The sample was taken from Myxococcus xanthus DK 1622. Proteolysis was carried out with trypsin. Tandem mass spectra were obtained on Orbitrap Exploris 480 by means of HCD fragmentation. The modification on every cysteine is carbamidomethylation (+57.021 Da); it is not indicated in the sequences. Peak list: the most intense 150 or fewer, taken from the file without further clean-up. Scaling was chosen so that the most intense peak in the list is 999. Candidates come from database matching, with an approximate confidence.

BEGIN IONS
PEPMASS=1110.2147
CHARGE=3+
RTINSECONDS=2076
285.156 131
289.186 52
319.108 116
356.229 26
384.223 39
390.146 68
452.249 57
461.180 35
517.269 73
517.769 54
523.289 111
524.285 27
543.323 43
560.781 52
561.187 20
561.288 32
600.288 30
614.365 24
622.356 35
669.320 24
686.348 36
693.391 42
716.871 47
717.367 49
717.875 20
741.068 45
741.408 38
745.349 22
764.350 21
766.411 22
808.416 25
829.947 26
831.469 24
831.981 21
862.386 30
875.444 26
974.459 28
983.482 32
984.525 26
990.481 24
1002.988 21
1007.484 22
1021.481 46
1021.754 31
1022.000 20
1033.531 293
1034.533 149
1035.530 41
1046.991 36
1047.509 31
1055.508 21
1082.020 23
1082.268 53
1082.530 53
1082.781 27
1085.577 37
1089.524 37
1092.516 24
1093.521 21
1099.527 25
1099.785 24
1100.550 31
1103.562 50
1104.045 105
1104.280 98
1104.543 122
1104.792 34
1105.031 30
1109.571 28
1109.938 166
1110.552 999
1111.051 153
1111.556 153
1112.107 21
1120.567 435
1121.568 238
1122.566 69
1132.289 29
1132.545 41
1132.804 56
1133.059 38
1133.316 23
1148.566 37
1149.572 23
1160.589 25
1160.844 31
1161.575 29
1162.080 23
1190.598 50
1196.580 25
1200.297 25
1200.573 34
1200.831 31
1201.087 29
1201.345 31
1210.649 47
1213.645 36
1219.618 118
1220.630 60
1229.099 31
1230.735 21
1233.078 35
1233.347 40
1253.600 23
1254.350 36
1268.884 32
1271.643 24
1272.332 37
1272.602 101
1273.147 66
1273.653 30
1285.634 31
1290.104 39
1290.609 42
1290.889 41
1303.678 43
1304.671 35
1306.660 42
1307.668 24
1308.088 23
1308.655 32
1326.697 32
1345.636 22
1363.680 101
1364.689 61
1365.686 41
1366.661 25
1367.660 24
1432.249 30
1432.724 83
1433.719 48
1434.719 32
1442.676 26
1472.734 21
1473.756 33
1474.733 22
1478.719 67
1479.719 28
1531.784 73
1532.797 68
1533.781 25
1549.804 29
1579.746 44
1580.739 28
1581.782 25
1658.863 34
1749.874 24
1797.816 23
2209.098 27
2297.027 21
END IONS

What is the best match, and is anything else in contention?
VGQVTDFDKLSLEVW[+31.9898]TDGSVSPQDAVAYAAK (prob. 90%)

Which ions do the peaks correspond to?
[(285.156, "b3"), (289.186, "y3"), (356.229, "a4"), (384.223, "b4"), (452.249, "y4"), (517.269, "y10++"), (517.769, "y10++ iso1"), (523.289, "y5"), (560.781, "y11++"), (600.288, "b6"), (622.356, "y6"), (693.391, "y7"), (716.871, "b13++"), (717.367, "b13++ iso1"), (717.875, "b13++ iso2"), (766.411, "b14++"), (808.416, "y8"), (862.386, "b8"), (875.444, "b15++"), (974.459, "b17-H2O++"), (983.482, "b17++"), (990.481, "b9"), (1002.988, "b18-H2O++"), (1033.531, "y10"), (1034.533, "y10 iso1"), (1035.530, "y10 iso2"), (1046.991, "b19-NH3++"), (1055.508, "b19++"), (1085.577, "b10-H2O"), (1103.562, "b10"), (1105.031, "b20++"), (1120.567, "y11"), (1121.568, "y11 iso1"), (1122.566, "y11 iso2"), (1148.566, "b21++"), (1161.575, "y22-NH3++"), (1162.080, "y22-NH3++ iso1"), (1190.598, "b11"), (1219.618, "y12"), (1220.630, "y12 iso1"), (1303.678, "b12"), (1304.671, "b12 iso1"), (1306.660, "y13"), (1307.668, "y13 iso1"), (1345.636, "b25-NH3++"), (1363.680, "y14"), (1364.689, "y14 iso1"), (1365.686, "y14 iso2"), (1432.724, "b13"), (1433.719, "b13 iso1"), (1434.719, "b13 iso2"), (1478.719, "y15"), (1479.719, "y15 iso1"), (1531.784, "b14"), (1532.797, "b14 iso1"), (1579.746, "y16"), (1580.739, "y16 iso1"), (1749.874, "b15"), (1797.816, "y17"), (2209.098, "b20")]

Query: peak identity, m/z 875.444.
The identity of the m/z 875.444 peak is b15++: the first 15 residues (VGQVTDFDKLSLEVW), charge 2+.